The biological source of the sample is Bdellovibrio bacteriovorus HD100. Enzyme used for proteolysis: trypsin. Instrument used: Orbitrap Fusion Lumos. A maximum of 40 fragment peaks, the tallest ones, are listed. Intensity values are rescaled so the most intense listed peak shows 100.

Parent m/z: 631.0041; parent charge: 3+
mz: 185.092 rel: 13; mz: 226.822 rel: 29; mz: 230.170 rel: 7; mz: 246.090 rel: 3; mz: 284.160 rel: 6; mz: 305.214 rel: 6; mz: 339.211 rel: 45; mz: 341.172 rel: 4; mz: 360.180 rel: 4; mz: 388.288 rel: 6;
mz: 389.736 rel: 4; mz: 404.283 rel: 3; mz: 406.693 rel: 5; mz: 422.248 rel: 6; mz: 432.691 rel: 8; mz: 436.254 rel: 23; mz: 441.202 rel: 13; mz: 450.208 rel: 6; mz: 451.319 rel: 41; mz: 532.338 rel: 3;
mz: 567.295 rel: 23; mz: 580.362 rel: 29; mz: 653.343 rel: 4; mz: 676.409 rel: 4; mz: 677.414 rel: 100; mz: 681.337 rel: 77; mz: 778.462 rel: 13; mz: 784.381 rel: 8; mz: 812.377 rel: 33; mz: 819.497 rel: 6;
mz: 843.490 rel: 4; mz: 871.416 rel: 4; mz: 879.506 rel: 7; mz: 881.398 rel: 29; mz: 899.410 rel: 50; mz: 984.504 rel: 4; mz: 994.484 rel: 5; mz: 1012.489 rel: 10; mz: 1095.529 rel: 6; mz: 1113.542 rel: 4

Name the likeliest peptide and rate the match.
[TMTpro]-MMNMSLTTPEK[TMTpro]
Probability correct: 99%
Other possibilities: n/a

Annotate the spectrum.
internal MN 246.09 | cleaved tag 305.21 | y3++ 339.21 | y4++ 389.74 | b1+ 436.25 | y1+ 451.32 | b2+ 567.30 | y2+ 580.36 | a3+ 653.34 | y3+ 677.41 | b3+ 681.34 | y4+ 778.46 | a4+ 784.38 | b4+ 812.38 | a5+ 871.42 | y5+ 879.51 | b5-H2O+ 881.40 | b5+ 899.41 | a6+ 984.50 | b6-H2O+ 994.48 | b6+ 1012.49 | b7-H2O+ 1095.53 | b7+ 1113.54

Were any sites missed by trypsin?
No missed cleavages.